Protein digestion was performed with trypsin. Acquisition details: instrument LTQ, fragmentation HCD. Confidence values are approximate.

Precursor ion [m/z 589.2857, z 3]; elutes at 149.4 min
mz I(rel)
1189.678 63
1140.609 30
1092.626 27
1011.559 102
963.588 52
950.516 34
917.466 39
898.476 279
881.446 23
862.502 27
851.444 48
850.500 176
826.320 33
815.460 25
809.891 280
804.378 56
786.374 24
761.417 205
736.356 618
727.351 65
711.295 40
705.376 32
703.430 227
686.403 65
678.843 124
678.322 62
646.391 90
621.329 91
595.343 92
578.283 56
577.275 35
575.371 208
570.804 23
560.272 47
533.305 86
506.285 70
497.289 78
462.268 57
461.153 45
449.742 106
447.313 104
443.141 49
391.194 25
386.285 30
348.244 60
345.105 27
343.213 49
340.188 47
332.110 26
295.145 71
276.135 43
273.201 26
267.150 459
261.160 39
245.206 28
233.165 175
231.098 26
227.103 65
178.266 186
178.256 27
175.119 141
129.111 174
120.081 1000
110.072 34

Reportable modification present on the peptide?
No reportable modification.

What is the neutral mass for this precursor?
1764.835 Da, calculated as (m/z − 1.00728) × 3.

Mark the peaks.
175.119,y(1) +R
462.268,y(4) +SSI
533.305,y(5) +A
646.391,y(6) +L
761.417,y(7) +D
898.476,y(8) +H
449.742,y(8)^2
1011.559,y(9) +L
506.285,y(9)^2
1140.609,y(10) +E
570.804,y(10)^2
621.329,y(11)^2 +T
678.843,y(12)^2 +D
736.356,y(13)^2 +D
809.891,y(14)^2 +F
295.145,b(2) +FF
881.446,y(8)-17
727.351,y(13)-18^2
267.150,a(2)
231.098,internal TE
332.110,internal DDT
461.153,internal DDTE
110.072,Imm-H
120.081,Imm-F

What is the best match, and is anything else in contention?
FFDDTELHDLASSIR (high, 99%)

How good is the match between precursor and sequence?
+1.9 ppm, based on a calculated m/z of 589.2846.

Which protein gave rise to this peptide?
Chromosome partitioning protein B (parB, Q2K2S4), residues 54 to 68.

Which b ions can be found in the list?
b2.